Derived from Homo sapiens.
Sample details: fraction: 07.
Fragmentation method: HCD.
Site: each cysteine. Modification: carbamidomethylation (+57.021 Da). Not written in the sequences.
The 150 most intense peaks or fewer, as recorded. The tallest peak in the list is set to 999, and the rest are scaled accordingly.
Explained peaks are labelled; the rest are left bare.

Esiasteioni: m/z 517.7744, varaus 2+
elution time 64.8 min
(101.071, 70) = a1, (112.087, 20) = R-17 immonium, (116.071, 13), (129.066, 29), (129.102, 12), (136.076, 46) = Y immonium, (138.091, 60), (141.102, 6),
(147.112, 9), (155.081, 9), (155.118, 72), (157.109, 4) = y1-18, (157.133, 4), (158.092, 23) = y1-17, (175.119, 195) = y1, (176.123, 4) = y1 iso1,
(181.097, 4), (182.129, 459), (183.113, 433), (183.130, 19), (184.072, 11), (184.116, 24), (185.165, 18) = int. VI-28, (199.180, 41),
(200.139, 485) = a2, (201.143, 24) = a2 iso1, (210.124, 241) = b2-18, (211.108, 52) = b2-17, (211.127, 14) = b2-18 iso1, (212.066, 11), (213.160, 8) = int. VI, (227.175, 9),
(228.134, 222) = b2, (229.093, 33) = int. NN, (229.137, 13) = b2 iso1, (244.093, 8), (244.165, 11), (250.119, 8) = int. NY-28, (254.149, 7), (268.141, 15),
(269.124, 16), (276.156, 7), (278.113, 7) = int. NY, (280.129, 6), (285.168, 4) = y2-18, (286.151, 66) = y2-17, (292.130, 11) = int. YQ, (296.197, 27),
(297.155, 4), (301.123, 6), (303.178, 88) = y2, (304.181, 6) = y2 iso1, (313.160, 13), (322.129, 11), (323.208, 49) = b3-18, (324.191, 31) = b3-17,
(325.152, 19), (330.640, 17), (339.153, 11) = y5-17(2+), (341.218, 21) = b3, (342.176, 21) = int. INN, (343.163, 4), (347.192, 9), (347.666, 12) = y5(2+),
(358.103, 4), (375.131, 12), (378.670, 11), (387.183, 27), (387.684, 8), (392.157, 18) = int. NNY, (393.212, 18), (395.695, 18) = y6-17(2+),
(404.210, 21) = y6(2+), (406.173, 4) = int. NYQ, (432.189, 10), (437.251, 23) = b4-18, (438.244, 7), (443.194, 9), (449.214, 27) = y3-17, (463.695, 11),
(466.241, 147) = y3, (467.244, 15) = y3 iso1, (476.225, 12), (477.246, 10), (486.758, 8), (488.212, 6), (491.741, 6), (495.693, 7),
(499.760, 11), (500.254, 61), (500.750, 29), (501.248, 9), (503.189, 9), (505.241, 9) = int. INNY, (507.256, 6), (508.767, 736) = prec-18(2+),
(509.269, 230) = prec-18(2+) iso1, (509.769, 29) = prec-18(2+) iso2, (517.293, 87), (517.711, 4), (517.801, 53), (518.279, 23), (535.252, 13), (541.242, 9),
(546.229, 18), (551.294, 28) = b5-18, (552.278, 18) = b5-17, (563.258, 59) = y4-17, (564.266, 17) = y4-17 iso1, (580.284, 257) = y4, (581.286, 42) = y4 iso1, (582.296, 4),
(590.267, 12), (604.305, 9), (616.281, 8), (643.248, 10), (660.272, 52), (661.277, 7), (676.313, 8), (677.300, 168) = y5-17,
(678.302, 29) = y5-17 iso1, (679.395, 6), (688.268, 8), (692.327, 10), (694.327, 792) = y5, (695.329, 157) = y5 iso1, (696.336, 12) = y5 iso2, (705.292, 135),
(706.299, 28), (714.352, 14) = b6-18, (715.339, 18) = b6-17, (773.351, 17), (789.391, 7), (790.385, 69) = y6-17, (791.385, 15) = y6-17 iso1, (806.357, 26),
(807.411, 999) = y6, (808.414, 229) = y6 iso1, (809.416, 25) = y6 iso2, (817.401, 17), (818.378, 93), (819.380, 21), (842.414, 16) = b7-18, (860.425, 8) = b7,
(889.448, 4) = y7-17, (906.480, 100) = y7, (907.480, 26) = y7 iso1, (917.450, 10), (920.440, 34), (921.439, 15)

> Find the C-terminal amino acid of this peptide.
That is arginine (R).

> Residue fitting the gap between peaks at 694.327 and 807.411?
That is a gap of 113.084, so it matches leucine or isoleucine (L/I) (residue mass 113.084).

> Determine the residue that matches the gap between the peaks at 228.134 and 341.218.
The residue matching the gap of 113.084 is leucine or isoleucine (L/I), residue mass 113.084.

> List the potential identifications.
  QVINNYQR | 99%

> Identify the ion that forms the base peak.
The signal at m/z 807.411 corresponds to y6, namely the last 6 residues (INNYQR), charge 1+.

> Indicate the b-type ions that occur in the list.
b2, b3 and b7.

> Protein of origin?
Non-secretory ribonuclease (RNASE2, P10153), residues 55 to 62.

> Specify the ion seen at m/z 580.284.
The ion y4 accounts for m/z 580.284: the last 4 residues (NYQR), charge 1+.